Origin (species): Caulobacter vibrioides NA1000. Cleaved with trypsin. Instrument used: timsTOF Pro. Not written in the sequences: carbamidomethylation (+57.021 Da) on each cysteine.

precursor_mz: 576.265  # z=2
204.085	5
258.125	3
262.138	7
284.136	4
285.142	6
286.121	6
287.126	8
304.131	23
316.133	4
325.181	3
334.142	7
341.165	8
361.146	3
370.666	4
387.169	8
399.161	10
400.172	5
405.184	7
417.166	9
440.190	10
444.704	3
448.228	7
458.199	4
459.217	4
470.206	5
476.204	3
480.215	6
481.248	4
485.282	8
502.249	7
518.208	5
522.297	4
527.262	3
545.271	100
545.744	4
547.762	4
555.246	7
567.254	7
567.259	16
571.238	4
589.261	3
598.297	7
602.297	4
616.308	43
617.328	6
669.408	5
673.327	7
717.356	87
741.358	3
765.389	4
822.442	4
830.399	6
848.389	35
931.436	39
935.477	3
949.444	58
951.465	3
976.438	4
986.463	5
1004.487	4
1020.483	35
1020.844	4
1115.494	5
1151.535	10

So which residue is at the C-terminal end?
K (lysine).

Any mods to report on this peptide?
No.

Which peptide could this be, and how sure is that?
#1 MATMTAPWDK 99%

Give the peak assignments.
262.138 = y2+ +DK, 545.271 = y4+ +PW, 616.308 = y5+ +A, 717.356 = y6+ +T, 848.389 = y7+ +M, 949.444 = y8+ +T, 1020.483 = y9+ +A, 304.131 = b3+ +MAT, 527.262 = y4-H2O+, 598.297 = y5-H2O+, 931.436 = y8-H2O+, 286.121 = b3-H2O+, 417.166 = b4-H2O+, 518.208 = b5-H2O+, 567.259 = p-H2O++, 316.133 = internal TMT-H2O, 334.142 = internal TMT, 470.206 = internal APWD

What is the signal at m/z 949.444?
Ion y8+ is the peak at m/z 949.444: the last 8 residues (TMTAPWDK), charge 1+.